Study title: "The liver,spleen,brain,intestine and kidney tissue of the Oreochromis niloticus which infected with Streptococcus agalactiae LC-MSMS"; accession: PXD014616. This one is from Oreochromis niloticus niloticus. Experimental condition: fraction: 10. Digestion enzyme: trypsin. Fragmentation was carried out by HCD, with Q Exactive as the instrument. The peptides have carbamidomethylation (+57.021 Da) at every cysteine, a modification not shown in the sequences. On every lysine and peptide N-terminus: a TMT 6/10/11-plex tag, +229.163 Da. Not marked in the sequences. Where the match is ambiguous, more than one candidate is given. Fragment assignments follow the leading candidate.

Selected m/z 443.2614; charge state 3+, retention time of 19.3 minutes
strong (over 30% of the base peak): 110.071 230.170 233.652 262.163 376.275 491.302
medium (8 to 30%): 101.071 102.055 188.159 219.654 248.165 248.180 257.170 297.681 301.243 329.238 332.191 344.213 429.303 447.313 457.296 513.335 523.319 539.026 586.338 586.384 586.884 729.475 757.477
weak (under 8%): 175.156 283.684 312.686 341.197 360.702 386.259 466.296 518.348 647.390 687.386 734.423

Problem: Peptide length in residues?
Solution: Peptide length = 9 residues.

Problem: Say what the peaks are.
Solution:
110.07	Imm-H
230.17	tag ion
233.65	b2(2+)
262.16	b3(2+)
297.68	b4(2+)
301.24	a1
329.24	b1
332.19	b5-H2O(2+)
341.20	b5(2+)
360.70	b6-H2O(2+)
376.28	y1
466.30	b2
491.30	y2
523.32	b3
647.39	y4
734.42	y5

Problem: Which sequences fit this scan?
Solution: VHGASGVDK, high

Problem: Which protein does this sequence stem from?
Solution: Glutamine--tRNA ligase (QARS1, A0A669EGU5), residues 41 to 49.